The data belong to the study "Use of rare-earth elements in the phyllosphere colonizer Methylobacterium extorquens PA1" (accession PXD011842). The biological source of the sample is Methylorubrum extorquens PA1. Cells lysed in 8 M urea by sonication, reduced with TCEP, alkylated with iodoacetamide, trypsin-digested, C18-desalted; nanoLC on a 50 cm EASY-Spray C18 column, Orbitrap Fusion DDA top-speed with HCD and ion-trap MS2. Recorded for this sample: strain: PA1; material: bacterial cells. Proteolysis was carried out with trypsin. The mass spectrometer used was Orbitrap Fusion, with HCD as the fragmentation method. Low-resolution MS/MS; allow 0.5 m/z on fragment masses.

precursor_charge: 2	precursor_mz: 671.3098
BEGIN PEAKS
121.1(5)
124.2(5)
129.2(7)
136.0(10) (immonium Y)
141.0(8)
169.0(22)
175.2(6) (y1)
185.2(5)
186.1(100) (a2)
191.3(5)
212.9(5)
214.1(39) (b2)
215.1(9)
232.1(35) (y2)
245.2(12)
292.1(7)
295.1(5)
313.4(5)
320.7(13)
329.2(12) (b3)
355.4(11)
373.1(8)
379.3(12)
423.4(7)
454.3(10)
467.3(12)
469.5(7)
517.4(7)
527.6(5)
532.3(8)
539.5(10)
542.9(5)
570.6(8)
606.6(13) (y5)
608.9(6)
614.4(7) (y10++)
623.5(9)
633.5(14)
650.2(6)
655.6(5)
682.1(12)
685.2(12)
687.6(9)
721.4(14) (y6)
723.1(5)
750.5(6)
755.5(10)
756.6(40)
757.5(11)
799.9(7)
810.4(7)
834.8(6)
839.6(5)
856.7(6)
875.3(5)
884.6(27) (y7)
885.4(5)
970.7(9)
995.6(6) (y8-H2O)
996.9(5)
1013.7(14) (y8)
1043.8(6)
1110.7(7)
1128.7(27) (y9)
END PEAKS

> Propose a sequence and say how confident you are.
NVDEYDNFLGR, 0.99